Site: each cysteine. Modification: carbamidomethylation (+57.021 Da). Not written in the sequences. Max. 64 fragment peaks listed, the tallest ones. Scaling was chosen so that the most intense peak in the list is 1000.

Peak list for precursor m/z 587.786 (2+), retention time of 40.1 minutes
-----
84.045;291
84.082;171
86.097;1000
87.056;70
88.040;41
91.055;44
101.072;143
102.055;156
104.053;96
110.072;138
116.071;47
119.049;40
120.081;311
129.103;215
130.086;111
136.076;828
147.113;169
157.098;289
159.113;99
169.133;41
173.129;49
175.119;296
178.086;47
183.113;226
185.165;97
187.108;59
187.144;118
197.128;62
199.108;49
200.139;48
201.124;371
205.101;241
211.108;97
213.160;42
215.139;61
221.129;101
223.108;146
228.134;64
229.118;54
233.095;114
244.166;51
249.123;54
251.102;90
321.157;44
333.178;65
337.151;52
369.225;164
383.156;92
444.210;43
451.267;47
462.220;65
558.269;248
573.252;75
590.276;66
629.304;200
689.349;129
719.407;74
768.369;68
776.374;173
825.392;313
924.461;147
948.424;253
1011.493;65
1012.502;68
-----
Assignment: YSVGGMEYIR, 99%
PTMs: none
Elemental formula: C52H79N13O16S
Monoisotopic mass: 1173.5488 Da
Intensity explained: 40%
Bond coverage: 6 of 9
Neutral mass: 1173.557 Da
Peak identities: 84.045 is E-H2O immonium, 86.097 is L/I immonium, 102.055 is E immonium, 104.053 is M immonium, 136.076 is Y immonium, 175.119 is y1, 223.108 is a2, 233.095 is b2-H2O, 251.102 is b2, 451.267 is y3, 768.369 is y6, 825.392 is y7, 924.461 is y8, 1011.493 is y9, 1012.502 is y9 iso1

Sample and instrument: The protease here was trypsin. Method used for fragmentation: HCD.